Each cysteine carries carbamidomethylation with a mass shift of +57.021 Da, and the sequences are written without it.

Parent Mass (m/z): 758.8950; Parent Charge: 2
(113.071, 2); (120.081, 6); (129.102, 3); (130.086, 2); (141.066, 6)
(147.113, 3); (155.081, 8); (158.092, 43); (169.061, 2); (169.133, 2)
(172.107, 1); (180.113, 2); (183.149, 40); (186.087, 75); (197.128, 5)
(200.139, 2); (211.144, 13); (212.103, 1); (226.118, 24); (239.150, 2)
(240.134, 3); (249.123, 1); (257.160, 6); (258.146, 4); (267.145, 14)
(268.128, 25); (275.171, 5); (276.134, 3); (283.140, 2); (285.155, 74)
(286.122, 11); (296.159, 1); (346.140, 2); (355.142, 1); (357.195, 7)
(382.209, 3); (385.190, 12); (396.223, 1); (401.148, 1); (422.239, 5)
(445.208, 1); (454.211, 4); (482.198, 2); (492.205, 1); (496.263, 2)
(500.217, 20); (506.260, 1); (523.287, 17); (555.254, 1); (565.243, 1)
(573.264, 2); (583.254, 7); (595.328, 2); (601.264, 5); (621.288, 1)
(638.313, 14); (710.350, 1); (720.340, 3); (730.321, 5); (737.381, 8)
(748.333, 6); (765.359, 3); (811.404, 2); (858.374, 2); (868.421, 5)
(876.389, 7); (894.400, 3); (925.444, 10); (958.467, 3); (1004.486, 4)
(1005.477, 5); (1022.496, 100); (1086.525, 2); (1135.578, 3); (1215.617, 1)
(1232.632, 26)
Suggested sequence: NAVPIPGMVDTFQK
Conf.: 99%
PTMs: none; Molecular formula: C68H109N17O20S; Matched intensity: 84%; Bonds covered: 12 of 13; Taxon: Spodoptera frugiperda; Neutral mass: 1515.775 Da; Order not fixed by the main ion series: N1-A2
Peak labels: y1 = 147.113, y2 = 275.171, y3 = 422.239, y4 = 523.287, y5 = 638.313, y6 = 737.381, y7 = 868.421, y8 = 925.444, y9 = 1022.496, y10 = 1135.578, y11 = 1232.632, b2 = 186.087, b3 = 285.155, b4 = 382.209, y1-18 = 129.102, y1-17 = 130.086, y2-17 = 258.146, y4-17 = 506.260, y5-17 = 621.288, y9-18 = 1004.486, y9-17 = 1005.477, y11-17 = 1215.617, b2-17 = 169.061, b3-18 = 267.145, b3-17 = 268.128, a2 = 158.092, a3 = 257.160, PG internal = 155.081, VP-28 internal = 169.133, PI-28 internal = 183.149, VP internal = 197.128, PI internal = 211.144, TF internal = 249.123, FQ internal = 276.134, PGM internal = 286.122, MVD internal = 346.140, PGMV internal = 385.190, DTFQ internal = 492.205, PGMVD internal = 500.217, PIPGMV internal = 595.328, PGMVDT internal = 601.264, immonium F = 120.081

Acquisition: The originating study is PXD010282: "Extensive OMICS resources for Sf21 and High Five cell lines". The study's record names Spodoptera frugiperda and Trichoplusia ni. Peptides were generated by digestion with trypsin. The software merged each recognised isotope cluster into one peak at charge 1.